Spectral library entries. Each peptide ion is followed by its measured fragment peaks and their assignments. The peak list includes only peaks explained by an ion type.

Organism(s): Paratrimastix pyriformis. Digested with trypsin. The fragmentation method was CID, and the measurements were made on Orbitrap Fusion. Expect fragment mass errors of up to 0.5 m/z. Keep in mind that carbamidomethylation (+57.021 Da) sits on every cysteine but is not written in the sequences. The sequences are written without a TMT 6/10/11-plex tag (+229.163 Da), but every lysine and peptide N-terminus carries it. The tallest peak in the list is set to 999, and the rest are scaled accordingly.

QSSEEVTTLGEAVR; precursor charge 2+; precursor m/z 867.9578
330.34	186	a1
345.29	240	y3
358.24	391	b1
417.37	85	a2
445.35	223	b2
474.23	62	y4
514.24	104	y5-NH3 or b3-H2O
531.27	211	y5
532.33	168	b3
633.31	98	a4
644.35	174	b4-NH3 or y6
661.23	437	b4
745.37	190	y7
762.45	101	a5
790.39	896	b5
791.50	63	b5 isotope
828.57	61	y8-H2O
846.57	843	y8
858.84	906	parent-H2O++
861.48	101	a6
889.50	575	b6
945.57	577	y9
946.60	173	y9 isotope
990.46	288	b7
1056.54	60	y10-H2O
1073.54	251	b8-H2O
1074.68	645	y10
1075.81	68	y10 isotope
1091.61	180	b8
1203.69	271	y11
1261.76	133	b10
1290.76	463	y12
1359.77	75	y13-H2O
1377.84	999	y13
1378.70	141	y13 isotope
1390.79	438	b11
1461.90	189	b12
1560.87	328	b13
1561.91	82	b13 isotope
Certainty: 99%